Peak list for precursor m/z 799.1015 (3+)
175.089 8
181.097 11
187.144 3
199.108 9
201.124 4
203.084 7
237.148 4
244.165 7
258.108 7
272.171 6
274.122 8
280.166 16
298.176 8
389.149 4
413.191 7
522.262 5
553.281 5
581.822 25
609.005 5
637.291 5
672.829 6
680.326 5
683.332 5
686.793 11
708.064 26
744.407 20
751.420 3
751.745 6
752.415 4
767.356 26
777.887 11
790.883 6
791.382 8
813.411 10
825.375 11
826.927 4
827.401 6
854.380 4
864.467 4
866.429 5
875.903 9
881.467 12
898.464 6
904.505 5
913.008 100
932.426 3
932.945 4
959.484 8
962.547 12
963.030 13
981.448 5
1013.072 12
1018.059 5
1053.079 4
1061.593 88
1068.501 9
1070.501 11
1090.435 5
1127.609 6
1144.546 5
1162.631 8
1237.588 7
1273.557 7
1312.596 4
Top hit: [+43.0058]-VMPTVPTSQVTGPPPQPPPIRR (uncertain)
Measured neutral mass: 2394.283 Da
Fragment ions:
864.467  y16^2+
913.008  y17^2+
962.547  y18^2+
1013.072  y19^2+
1061.593  y20^2+
708.064  y20^3+
751.745  y21^3+
274.122  b2
904.505  y17-NH3^2+
1053.079  y20-NH3^2+
553.281  b5-H2O
280.166  internal PTV-H2O
298.176  internal PTV

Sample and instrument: The biological source of the sample is Homo sapiens. Conditions of this sample: strain: U2OS; treatment: untreated; time: 0 h; extract: His10-SUMO-2 conjugate purification (denaturing). Peptides were generated by digestion with trypsin. Fragmented using HCD.